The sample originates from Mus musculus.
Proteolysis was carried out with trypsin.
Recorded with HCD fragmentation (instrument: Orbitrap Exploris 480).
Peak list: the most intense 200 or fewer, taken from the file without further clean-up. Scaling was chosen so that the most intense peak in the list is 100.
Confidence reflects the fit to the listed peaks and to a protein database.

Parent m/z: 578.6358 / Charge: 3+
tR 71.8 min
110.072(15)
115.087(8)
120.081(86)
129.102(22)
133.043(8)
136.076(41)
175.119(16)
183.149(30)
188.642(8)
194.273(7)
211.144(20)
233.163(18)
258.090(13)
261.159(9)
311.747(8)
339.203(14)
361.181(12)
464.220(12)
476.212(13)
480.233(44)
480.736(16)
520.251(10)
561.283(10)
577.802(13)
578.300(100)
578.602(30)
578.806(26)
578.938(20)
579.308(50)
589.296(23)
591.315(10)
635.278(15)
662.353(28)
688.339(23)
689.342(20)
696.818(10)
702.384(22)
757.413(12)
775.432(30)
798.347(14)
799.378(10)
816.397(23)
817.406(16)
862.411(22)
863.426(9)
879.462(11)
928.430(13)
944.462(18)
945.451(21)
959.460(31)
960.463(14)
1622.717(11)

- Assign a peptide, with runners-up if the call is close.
  KEYGIALPC(+57.02)LLDADR (99%)

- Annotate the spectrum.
  480.233 → y8^2
136.076 → imm. Y
959.460 → y8
775.432 → b7
662.353 → b6
589.296 → y5
862.411 → y7
702.384 → y6
480.736 → y8^2 M+1
175.119 → y1
960.463 → y8 M+1
476.212 → y4
361.181 → y3
757.413 → b7-H2O
591.315 → b5
133.043 → imm. C(cam)

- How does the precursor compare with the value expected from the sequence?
  The calculated m/z equals 578.6345; accordingly, the error equals +2.2 ppm.

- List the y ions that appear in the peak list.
  y1, y3, y4, y5, y6, y7 and y8.

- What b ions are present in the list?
  b5, b6 and b7.